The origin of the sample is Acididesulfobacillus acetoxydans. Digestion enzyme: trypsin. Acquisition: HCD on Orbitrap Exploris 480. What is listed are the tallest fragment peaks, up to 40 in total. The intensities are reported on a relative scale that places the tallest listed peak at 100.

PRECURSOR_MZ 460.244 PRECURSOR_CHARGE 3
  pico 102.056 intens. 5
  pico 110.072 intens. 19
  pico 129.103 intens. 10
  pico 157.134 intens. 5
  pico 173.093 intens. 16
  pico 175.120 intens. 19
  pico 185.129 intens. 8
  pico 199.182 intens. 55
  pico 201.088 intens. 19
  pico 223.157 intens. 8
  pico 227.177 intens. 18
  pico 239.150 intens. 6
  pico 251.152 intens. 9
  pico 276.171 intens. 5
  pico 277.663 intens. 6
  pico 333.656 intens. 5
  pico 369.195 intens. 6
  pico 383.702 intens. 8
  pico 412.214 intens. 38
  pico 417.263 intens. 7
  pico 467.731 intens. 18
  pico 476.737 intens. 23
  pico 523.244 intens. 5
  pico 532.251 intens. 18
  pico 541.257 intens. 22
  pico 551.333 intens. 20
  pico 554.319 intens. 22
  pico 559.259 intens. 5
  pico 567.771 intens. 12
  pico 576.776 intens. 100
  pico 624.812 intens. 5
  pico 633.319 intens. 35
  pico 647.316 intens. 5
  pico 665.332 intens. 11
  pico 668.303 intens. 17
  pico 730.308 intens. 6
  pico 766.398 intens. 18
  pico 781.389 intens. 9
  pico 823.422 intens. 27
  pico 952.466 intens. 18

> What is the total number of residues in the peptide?
12 residues long.

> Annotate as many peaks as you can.
175.120 -> y1 +R; 417.263 -> y3 +NK; 554.319 -> y4 +H; 277.663 -> y4^2+; 766.398 -> y6 +PD; 383.702 -> y6^2+; 823.422 -> y7 +G; 412.214 -> y7^2+; 952.466 -> y8 +E; 476.737 -> y8^2+; 541.257 -> y9^2+ +E; 576.776 -> y10^2+ +A; 633.319 -> y11^2+ +L; 227.177 -> b2 +IL; 467.731 -> y8-18^2+; 532.251 -> y9-18^2+; 567.771 -> y10-18^2+; 199.182 -> a2; 157.134 -> int(LA-28); 173.093 -> int(AE-28); 185.129 -> int(LA); 201.088 -> int(AE); 102.056 -> imm E; 110.072 -> imm H

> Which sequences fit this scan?
1) ILAEEGPDHNKR | 99%